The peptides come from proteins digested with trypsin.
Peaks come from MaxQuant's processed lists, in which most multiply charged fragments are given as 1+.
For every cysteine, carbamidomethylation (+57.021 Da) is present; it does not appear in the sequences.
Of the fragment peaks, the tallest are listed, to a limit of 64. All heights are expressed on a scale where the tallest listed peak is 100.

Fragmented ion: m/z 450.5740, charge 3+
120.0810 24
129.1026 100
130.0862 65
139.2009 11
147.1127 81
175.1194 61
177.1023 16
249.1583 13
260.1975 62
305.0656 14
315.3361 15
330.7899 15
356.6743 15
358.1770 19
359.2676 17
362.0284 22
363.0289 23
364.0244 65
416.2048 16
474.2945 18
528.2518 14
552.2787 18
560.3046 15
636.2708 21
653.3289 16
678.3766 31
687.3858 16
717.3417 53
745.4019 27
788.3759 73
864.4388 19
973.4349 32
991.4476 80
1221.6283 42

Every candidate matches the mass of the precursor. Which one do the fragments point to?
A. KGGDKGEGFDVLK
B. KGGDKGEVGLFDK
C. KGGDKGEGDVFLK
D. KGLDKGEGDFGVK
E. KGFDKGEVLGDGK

The answer is A. Totals of matched b and y ions: 9 for A, 5 for B, 6 for C, 2 for D and 2 for E.

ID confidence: 0.99
Assignments: 120.0810 is imm F, 129.1026 is y1-18, 130.0862 is y1-17, 147.1127 is y1, 260.1975 is y2, 358.1770 is b4, 359.2676 is y3, 474.2945 is y4, 678.3766 is y6, 864.4388 is y8, 973.4349 is b10-18, 991.4476 is b10, 1221.6283 is y12